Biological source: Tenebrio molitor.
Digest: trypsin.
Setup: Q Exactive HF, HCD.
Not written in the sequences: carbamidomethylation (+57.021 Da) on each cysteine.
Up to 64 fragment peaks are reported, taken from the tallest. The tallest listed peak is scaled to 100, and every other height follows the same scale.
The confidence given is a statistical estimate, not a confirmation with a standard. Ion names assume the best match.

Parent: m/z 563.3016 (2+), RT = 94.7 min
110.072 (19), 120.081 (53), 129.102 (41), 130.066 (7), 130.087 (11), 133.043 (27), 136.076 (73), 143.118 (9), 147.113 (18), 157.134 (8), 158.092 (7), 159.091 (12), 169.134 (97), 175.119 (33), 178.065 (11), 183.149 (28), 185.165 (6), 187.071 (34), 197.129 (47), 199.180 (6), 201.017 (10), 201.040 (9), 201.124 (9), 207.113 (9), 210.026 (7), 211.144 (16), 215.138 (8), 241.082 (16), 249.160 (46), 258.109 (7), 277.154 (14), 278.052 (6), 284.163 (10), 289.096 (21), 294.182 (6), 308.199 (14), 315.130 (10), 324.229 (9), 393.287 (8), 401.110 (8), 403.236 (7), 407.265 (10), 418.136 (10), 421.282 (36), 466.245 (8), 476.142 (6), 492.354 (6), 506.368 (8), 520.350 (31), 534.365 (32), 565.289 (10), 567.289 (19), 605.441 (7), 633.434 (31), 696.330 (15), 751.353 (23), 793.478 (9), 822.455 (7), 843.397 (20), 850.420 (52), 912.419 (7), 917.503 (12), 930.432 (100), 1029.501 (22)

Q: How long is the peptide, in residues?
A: A total of 10 residues.

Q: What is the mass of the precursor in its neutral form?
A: 1124.589 Da, where the mass equals 2 times (m/z − 1.00728).

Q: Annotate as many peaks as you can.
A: {"133.04": "immonium C(cam)", "169.13": "a2", "187.07": "y2-H2O", "197.13": "b2", "294.18": "b3", "308.20": "int. PPL", "315.13": "y3-H2O", "324.23": "int. PLL", "407.27": "b4", "421.28": "int. PPLL", "476.14": "y4-NH3", "492.35": "a5", "520.35": "b5", "534.37": "int. PPLLI", "605.44": "a6", "633.43": "b6"}

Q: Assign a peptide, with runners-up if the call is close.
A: VPPLLICQEG
Reliability: very high

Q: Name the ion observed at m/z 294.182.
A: Peak at m/z 294.182, assigned b3: the first 3 residues (VPP), charge 1+.

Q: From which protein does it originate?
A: VWFC domain-containing protein (GEV33_008239, A0A8J6LBP4), residues 629 to 638.

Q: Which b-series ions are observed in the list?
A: b2, b3, b4, b5 and b6.